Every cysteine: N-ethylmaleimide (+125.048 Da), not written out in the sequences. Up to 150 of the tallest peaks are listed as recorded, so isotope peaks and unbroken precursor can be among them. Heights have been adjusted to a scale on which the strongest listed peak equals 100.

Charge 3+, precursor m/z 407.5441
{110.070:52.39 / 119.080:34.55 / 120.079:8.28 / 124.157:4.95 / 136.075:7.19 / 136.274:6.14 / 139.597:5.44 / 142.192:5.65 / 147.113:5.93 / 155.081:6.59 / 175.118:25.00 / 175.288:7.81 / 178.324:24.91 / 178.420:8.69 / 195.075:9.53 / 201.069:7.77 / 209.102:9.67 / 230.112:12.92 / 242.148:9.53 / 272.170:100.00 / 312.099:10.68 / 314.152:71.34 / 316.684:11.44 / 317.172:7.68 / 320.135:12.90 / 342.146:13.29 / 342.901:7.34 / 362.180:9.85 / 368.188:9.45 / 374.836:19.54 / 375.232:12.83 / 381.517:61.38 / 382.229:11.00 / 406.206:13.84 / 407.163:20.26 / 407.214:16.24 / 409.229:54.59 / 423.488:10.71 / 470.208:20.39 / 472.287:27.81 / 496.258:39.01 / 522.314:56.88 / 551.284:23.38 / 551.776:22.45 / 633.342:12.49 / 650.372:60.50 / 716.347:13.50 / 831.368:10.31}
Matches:
* TQCLQLHPR (almost certain)
Modifications: only the fixed ones; Matched intensity: 56%; Cleavages seen: 7 of 8; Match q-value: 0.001; Precursor neutral mass: 1219.610 Da
Fragment ions:
y2	272.170
internal CL-CO	314.152
y5	650.372
y4	522.314
y3	409.229
immonium H	110.070
y7 2+	496.258
y1	175.118
y8-NH3 2+	551.776
internal QCL	470.208
internal CL	342.146
b2	230.112
y5-NH3	633.342
y6 2+	382.229
internal LQ	242.148
y5-NH3 2+	317.172

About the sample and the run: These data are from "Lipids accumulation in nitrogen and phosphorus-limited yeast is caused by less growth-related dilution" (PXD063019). Species listed for the study: Yarrowia lipolytica and Rhodotorula toruloides. Experimental condition: strain: IFO0880; material: cells; method: label-free data-dependent acquisition, Orbitrap Fusion Lumos. Protein digestion was performed with trypsin. The fragmentation method was HCD.